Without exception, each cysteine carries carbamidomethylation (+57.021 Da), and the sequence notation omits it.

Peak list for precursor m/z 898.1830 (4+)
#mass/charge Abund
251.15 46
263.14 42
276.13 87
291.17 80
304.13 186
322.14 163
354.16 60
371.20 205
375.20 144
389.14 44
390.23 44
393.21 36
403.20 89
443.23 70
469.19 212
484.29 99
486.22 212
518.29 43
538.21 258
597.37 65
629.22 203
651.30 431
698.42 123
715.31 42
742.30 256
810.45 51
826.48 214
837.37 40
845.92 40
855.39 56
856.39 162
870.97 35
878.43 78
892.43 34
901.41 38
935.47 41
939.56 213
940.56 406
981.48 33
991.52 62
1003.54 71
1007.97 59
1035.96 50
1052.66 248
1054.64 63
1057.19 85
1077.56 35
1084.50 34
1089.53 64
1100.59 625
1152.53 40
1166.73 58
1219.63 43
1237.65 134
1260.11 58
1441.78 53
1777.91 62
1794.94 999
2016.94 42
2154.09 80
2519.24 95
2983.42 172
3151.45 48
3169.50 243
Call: none found
Observed mass: 3588.703 Da

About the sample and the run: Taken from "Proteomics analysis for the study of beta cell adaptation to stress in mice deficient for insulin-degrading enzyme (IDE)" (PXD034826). Sampled organism(s): Mus musculus. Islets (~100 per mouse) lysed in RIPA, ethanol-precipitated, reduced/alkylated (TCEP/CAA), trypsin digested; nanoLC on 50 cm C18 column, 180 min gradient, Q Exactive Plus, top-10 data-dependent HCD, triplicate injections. Conditions of this sample: strain: NOD; material: pancreatic islets. Proteolysis was carried out with trypsin. Peaks come from MaxQuant's processed lists, in which most multiply charged fragments are given as 1+.